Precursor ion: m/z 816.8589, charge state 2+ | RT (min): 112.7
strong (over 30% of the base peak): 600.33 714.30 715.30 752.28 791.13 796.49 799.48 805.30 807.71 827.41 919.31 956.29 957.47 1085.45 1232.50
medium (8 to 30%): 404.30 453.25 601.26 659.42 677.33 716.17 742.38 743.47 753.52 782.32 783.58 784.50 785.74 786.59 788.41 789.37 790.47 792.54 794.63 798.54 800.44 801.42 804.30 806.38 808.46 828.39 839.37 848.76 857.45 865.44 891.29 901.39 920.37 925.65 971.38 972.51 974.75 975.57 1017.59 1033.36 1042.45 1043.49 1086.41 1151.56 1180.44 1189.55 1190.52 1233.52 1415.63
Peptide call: VN(+0.98)GEFEEINFYDR (95%)
Molecular formula: C73H101N17O26
Calculated mass: 1631.7104 Da
Residues the ladder does not order: V1-E4, Y11-R13
Assignments: 453.25: y3, 600.33: y4, 714.30: y5, 827.41: y6, 956.29: y7, 1085.45: y8, 1232.50: y9, 677.33: b6, 919.31: b8, 1033.36: b9, 1180.44: b10, 788.41: b7-H2O, 901.39: b8-H2O, 807.71: parent-H2O++, 601.26: y4 isotope, 715.30: y5 isotope, 828.39: y6 isotope, 920.37: b8 isotope, 957.47: y7 isotope, 1086.41: y8 isotope, 1233.52: y9 isotope

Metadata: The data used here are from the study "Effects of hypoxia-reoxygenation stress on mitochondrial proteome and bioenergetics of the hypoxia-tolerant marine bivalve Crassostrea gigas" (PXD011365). The biological source of the sample is Magallana gigas. Experimental condition: material: gill mitochondria; extract: phosphoprotein-enriched mitochondrial proteins. Digested with trypsin. The technique used to fragment the peptides was CID. Low-resolution MS/MS; allow 0.5 m/z on fragment masses.